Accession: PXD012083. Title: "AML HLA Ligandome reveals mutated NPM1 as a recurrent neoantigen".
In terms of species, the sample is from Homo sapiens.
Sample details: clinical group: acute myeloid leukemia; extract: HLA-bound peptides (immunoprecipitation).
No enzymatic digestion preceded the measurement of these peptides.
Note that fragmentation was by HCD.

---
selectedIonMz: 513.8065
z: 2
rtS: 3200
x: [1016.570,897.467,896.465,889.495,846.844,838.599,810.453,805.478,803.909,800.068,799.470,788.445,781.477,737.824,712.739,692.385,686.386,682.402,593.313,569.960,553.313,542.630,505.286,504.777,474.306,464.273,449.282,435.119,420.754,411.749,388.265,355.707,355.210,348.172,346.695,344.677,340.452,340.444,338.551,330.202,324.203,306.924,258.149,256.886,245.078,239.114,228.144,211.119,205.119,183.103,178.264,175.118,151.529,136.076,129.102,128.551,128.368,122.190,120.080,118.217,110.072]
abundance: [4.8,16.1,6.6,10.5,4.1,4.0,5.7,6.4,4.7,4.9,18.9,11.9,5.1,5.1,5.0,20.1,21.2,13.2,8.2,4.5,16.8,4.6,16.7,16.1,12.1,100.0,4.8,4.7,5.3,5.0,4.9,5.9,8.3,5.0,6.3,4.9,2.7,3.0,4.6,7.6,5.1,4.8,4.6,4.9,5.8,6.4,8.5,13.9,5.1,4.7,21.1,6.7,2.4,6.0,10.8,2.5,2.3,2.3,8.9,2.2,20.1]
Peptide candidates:
#1 ARLPDRLSV, probability 99%
Mods: none; Molecular formula: C44H79N15O13; Precursor error: +0.3 ppm; Share of listed intensity explained: 26%; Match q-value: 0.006; Protein's organism: Homo sapiens; Observed mass: 1025.598 Da; Stretches of unproven order: A1-R2, P4-D5, S8-V9
Annotated peaks: 205.119 (y2), 474.306 (y4), 686.386 (y6), 799.470 (y7), 228.144 (b2), 553.313 (b5), 355.210 (b6++), 411.749 (b7++), 211.119 (b2-NH3), 324.203 (b3-NH3), 692.385 (b6-NH3), 346.695 (b6-NH3++), 805.478 (b7-NH3)